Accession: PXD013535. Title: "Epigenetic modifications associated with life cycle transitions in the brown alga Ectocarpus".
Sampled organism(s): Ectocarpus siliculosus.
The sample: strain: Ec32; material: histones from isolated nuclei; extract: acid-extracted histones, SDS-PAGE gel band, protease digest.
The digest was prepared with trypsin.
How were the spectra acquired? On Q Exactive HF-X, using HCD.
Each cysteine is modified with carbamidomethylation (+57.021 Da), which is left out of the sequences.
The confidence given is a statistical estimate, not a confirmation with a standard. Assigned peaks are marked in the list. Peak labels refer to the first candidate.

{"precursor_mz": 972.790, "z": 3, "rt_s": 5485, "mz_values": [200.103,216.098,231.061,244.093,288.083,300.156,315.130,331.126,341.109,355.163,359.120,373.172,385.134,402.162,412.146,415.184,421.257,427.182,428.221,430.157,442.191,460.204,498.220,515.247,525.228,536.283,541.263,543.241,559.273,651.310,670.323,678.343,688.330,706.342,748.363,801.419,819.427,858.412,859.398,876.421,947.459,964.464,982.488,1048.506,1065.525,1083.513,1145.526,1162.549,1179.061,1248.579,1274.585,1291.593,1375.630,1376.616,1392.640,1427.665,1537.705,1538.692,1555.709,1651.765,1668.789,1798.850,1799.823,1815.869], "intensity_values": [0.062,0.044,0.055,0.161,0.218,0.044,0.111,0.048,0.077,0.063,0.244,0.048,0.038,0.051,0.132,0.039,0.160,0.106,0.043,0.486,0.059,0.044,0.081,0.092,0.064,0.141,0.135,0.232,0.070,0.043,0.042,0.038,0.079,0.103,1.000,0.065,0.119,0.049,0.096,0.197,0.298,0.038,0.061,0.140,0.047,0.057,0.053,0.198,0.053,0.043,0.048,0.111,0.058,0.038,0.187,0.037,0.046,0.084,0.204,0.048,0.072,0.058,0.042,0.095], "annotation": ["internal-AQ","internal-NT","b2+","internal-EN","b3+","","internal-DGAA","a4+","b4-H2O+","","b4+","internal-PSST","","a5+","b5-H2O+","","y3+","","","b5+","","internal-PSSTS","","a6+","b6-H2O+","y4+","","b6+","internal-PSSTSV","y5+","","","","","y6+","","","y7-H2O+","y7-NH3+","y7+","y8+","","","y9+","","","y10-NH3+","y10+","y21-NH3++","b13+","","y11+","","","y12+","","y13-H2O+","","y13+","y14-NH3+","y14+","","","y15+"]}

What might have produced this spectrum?
DDGAALPSSTSVFIYTENTAQPDDFVR
ID confidence: almost certain

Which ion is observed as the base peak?
m/z 748.363 is identified as y6+, representing the last 6 residues (PDDFVR), charge 1+.

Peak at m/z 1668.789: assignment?
The ion y14+ gives the peak at m/z 1668.789; it corresponds to the last 14 residues (IYTENTAQPDDFVR), charge 1+.

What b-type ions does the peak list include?
b2, b3, b4, b5, b6 and b13.

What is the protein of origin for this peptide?
VWFD domain-containing protein (Esi_0539_0003, D7G3X5), residues 354 to 380; it is shared, with other genes numbering 1.